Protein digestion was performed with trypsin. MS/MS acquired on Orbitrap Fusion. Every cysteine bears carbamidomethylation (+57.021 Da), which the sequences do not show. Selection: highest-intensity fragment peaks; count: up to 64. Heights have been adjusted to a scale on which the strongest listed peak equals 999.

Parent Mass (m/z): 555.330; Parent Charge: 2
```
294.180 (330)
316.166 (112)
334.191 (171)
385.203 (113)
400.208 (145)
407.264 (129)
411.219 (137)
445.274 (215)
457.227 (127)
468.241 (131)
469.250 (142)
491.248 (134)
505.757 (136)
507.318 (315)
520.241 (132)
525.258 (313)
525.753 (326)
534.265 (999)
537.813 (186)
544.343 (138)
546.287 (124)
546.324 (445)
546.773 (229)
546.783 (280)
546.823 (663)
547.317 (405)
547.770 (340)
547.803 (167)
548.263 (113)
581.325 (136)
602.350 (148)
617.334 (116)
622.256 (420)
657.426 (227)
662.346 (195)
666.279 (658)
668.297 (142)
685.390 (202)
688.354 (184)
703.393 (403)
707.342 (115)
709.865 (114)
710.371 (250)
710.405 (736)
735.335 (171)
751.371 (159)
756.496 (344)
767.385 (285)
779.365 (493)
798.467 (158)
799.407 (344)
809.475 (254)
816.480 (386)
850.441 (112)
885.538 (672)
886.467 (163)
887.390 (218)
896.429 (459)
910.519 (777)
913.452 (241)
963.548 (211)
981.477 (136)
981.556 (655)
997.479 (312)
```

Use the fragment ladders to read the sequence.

The precursor sits at m/z 555.330 with charge 2+, so the neutral mass is 1108.645 Da.

Reading from the C-terminal end, the y series starts at water plus a proton (19.018):
y2 294.180: +275.162 = a gap (could be F + K, in either order)
y3 407.264: +113.084 = L/I
y? 710.405: +303.141 = a gap (could be M(+15.99) + R, in either order)
y? 809.475: +99.070 = V
y? 910.519: +101.044 = T
y? 981.556: +71.037 = A
MH+ exceeds the last y ion by 128.10, corresponding to K

b-ion series, N-terminus onward, starting at 1.007 (a proton):
b? 602.350: +601.343 = a stretch of undetermined residues
b? 703.393: +101.043 = T
b? 816.480: +113.087 = L/I
b? 963.548: +147.068 = F
(MH+ - H2O) less the final b ion: 128.09 = K

Across the two ladders, b 602.350 to the complement of y 710.405: 202.09 = a gap (could be A + M, or T + T, in either order)

Result: KATV<202.09>TLFK, incomplete where a mass is shown. L is written for L/I.

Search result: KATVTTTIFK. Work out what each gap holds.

TT weighs 202.095, for the gap of 202.09.
Total: 1108.649 Da calculated, 1108.645 Da from the precursor.

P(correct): 99%
Identified fragments: 294.18: y2, 407.26: y3, 546.32: p-H2O²⁺, 602.35: b6, 685.39: b7-H2O, 703.39: b7, 710.41: y6, 798.47: b8-H2O, 809.48: y7, 816.48: b8, 910.52: y8, 963.55: b9, 981.56: y9